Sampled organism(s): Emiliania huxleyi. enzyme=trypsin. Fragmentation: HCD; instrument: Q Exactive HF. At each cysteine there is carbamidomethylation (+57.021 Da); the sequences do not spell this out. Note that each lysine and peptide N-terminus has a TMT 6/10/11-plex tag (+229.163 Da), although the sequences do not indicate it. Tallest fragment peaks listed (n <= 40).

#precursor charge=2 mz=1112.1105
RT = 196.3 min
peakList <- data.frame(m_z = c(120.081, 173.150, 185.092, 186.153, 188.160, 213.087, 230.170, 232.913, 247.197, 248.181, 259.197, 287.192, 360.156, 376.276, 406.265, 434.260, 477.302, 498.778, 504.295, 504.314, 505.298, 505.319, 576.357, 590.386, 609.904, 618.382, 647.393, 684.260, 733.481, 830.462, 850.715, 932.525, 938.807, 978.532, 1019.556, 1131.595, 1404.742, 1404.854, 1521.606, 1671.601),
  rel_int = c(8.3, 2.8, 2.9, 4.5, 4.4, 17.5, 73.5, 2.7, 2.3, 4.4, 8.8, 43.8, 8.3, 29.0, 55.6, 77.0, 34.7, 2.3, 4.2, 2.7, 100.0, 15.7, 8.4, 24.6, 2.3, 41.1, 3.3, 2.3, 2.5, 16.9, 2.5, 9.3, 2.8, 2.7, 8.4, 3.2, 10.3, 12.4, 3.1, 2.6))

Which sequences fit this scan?
  GFALPDFVQSPSTAAEK - 99%

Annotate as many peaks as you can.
{"y1": 376.276, "y2": 505.319, "y3": 576.357, "y4": 647.393, "y7": 932.525, "y8": 1019.556, "b1": 287.192, "b2": 434.260, "b3": 505.298, "b4": 618.382, "b6": 830.462, "a1": 259.197, "a2": 406.265, "a3": 477.302, "a4": 590.386, "int(SP)": 185.092, "int(PD)": 213.087, "int(PDF)": 360.156, "imm(F)": 120.081, "tag ion": 230.170}

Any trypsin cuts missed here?
Count: 0.